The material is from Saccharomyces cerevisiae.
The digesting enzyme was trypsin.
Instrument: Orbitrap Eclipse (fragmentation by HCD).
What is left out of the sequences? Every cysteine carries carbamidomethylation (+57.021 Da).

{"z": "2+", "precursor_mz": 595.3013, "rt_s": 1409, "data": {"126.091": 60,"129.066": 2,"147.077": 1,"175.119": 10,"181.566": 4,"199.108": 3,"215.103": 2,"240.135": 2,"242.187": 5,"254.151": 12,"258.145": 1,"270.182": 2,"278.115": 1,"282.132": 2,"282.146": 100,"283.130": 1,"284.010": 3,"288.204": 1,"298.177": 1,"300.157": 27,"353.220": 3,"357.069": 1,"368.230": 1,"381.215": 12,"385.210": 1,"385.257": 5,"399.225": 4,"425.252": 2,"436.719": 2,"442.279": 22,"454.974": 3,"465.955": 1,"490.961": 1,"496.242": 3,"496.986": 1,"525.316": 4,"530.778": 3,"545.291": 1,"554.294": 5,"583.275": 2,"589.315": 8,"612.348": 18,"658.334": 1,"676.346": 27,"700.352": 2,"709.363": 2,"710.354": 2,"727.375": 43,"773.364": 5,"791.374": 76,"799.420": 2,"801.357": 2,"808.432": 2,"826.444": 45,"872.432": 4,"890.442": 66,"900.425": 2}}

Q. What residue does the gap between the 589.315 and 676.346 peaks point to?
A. Delta = 87.031; match: serine (S) (residue mass 87.032).

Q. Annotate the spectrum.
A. 175.119 = y1+ +R; 288.204 = y2+ +I; 385.257 = y3+ +P; 442.279 = y4+ +G; 589.315 = y5+ +M(+15.99); 676.346 = y6+ +S; 791.374 = y7+ +D; 890.442 = y8+ +V; 530.778 = y9++ +K(+42.01); 300.157 = b2+ +EK(+42.01); 399.225 = b3+ +V; 368.230 = y3-NH3+; 425.252 = y4-NH3+; 525.316 = y5-CH4SO+; 612.348 = y6-CH4SO+; 658.334 = y6-H2O+; 727.375 = y7-CH4SO+; 773.364 = y7-H2O+; 826.444 = y8-CH4SO+; 872.432 = y8-H2O+; 436.719 = y8-H2O++; 282.146 = b2-H2O+; 283.130 = b2-NH3+; 381.215 = b3-H2O+; 496.242 = b4-H2O+; 583.275 = b5-H2O+; 215.103 = int(VD); 242.187 = int(K(+42.01)V-CO); 270.182 = int(K(+42.01)V); 385.210 = int(K(+42.01)VD); 126.091 = Imm-K(ac)-NH3

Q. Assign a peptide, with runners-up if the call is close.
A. EK(+42.01)VDSM(+15.99)GPIR
Confidence in the match: 99%
Other candidates: n/a

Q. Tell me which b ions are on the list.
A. b2 and b3.

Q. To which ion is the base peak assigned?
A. m/z 282.146 is due to b2-H2O+, that is, the first 2 residues (EK), charge 1+ after loss of water.

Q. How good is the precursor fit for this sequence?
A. The error is +6.0 ppm relative to the theoretical m/z of 595.2977.